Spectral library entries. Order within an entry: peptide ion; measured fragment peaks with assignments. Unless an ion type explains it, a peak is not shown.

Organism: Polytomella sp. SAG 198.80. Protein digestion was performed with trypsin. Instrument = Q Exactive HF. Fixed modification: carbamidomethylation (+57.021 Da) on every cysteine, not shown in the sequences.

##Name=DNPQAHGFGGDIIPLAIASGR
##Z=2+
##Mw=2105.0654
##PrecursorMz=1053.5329
226.117 = 1.7 = internal-PQ
297.154 = 1.4 = internal-PQA
390.206 = 1.8 = y4
434.212 = 1.0 = internal-PQAH
438.159 = 1.0 = b4-NH3
455.184 = 1.3 = b4
503.289 = 1.4 = y5
509.193 = 1.3 = b5-NH3
526.220 = 3.0 = b5
574.325 = 1.5 = y6
635.283 = 4.6 = a6
663.277 = 2.8 = b6
720.295 = 2.8 = b7
784.463 = 29.5 = y8
790.920 = 16.2 = y16^2+
826.442 = 3.5 = y17^2+
839.375 = 1.8 = a8
867.368 = 4.6 = b8
897.541 = 4.0 = y9
938.995 = 16.8 = y19^2+
1010.638 = 16.9 = y10
1096.426 = 4.0 = b11
1125.661 = 3.1 = y11
1182.658 = 8.8 = y12
1209.516 = 5.5 = b12
1239.702 = 30.0 = y13
1322.594 = 11.1 = b13
1386.759 = 19.9 = y14
1443.784 = 100.0 = y15
1580.839 = 49.1 = y16
1651.864 = 19.4 = y17
END
Confidence: 0.99

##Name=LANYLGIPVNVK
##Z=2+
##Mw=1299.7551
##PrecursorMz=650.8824
129.102 = 5.5 = y1-H2O
136.075 = 6.4 = immonium Y
147.112 = 3.6 = y1
157.133 = 4.1 = a2
185.128 = 6.3 = b2
186.087 = 2.1 = internal-AN
197.127 = 2.9 = internal-PV
250.117 = 6.7 = internal-NY-CO
278.113 = 3.6 = internal-NY
299.170 = 15.9 = b3
311.170 = 12.7 = internal-PVN
343.196 = 4.4 = y3-NH3
349.148 = 4.4 = internal-ANY
360.223 = 9.6 = y3
367.234 = 2.0 = internal-GIPV
391.193 = 3.2 = internal-NYL
410.237 = 9.1 = internal-PVNV
434.236 = 7.0 = a4
448.213 = 2.3 = internal-NYLG
462.231 = 7.8 = b4
539.314 = 5.2 = y5-NH3
556.342 = 100.0 = y5
632.337 = 4.8 = b6
669.420 = 6.8 = y6
726.447 = 58.1 = y7
839.530 = 34.0 = y8
END
Confidence: 0.99

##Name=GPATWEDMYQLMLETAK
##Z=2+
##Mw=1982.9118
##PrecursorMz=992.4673
127.086 = 3.2 = a2
136.076 = 5.2 = immonium Y
155.082 = 7.4 = b2
159.092 = 3.9 = immonium W
226.118 = 6.7 = b3
309.156 = 4.9 = b4-H2O
319.197 = 5.0 = y3
327.168 = 6.3 = b4
448.240 = 7.7 = y4
561.322 = 13.9 = y5
692.363 = 20.6 = y6
805.445 = 19.0 = y7
1096.566 = 23.9 = y9
1274.560 = 28.3 = b11-H2O
1471.682 = 100.0 = y12
END
Confidence: 0.99